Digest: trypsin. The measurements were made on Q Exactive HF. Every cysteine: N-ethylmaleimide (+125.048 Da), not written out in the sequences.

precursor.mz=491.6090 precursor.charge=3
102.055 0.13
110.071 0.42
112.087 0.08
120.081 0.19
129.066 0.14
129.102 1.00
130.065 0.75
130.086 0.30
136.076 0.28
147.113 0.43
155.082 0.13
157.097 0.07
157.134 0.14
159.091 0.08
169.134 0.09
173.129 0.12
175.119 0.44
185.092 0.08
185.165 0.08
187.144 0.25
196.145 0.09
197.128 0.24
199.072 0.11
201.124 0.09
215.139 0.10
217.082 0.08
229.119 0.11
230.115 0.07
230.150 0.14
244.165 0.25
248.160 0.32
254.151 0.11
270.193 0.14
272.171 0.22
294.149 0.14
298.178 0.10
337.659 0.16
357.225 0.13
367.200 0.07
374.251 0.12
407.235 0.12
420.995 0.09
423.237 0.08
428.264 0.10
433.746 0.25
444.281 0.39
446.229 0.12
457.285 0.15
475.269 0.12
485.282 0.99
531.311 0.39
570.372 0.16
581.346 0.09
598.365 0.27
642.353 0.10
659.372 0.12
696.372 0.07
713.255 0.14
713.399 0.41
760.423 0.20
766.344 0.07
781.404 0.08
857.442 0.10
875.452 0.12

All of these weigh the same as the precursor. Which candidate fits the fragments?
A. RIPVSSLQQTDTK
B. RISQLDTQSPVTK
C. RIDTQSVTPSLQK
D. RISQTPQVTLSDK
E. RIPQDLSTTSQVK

B, which is RISQLDTQSPVTK. Count of matched b and y ions: 3 for A, 12 for B, 2 for C, 4 for D and 3 for E.

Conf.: 0.99
Annotation: 147.113 = y1; 248.160 = y2; 444.281 = y4; 531.311 = y5; 659.372 = y6; 760.423 = y7; 875.452 = y8; 270.193 = b2; 357.225 = b3; 485.282 = b4; 598.365 = b5; 713.399 = b6; 129.102 = y1-H2O; 130.086 = y1-NH3; 230.150 = y2-H2O; 642.353 = y6-NH3; 857.442 = y8-H2O; 581.346 = b5-NH3; 696.372 = b6-NH3; 457.285 = a4; 570.372 = a5; 298.178 = internal-PVT; 112.087 = immonium R-NH3